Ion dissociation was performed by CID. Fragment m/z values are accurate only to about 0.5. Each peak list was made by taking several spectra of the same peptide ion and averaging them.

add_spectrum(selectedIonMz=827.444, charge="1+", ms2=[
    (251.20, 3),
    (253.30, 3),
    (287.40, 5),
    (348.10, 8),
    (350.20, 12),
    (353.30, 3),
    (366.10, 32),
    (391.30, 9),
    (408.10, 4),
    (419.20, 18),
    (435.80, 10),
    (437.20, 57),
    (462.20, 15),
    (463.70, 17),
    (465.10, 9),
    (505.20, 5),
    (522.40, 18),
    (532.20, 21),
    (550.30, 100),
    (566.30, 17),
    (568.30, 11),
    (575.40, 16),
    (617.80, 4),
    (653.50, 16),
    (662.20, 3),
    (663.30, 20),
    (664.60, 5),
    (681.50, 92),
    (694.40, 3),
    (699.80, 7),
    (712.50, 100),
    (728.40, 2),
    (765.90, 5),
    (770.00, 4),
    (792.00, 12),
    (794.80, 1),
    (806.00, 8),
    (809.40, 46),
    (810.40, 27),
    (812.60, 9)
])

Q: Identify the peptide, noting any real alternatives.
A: DHLALMK
Conf.: 99%

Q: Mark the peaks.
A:
366.10: b3
391.30: y3
419.20: b4-H2O
437.20: b4
462.20: y4
522.40: a5
532.20: b5-H2O
550.30: b5
575.40: y5
653.50: a6
663.30: b6-H2O
681.50: b6
712.50: y6
809.40: precursor-H2O